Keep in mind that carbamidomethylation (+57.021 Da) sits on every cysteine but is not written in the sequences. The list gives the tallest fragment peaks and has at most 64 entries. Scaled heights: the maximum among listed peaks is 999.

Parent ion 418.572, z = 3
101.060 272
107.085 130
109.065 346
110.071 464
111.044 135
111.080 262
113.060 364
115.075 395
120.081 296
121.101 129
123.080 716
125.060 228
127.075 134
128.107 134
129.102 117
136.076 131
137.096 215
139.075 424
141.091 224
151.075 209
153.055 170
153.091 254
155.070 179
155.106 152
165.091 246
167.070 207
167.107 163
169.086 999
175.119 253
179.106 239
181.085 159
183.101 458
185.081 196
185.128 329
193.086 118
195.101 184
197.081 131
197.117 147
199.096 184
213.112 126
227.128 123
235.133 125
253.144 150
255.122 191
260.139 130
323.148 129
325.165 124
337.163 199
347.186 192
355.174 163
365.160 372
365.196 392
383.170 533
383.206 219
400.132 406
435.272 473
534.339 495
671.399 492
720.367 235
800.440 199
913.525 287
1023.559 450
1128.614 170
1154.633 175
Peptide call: (+26)-VSQLEHVFIR
Conf.: 75%
Alternative assignments: n/a
Observed mass: 1252.694 Da
Fragment ions:
- imm(H), 110.071
- imm(F), 120.081
- y1, 175.119
- a2, 185.128
- y3, 435.272
- y4, 534.339
- y5, 671.399
- b6, 720.367
- y6, 800.440
- y7, 913.525
- y9, 1128.614

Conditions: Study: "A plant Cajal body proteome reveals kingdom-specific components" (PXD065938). The sample comes from Nicotiana benthamiana. Sample details: material: leaf nuclear fractions and isolated Cajal bodies; extract: fluorescence-activated sorted nuclei and particles, crosslink reversed; method: label-free, Orbitrap Exploris 480, top20 HCD; pooled peak list. Proteins were digested with trypsin. The software merged each recognised isotope cluster into one peak at charge 1.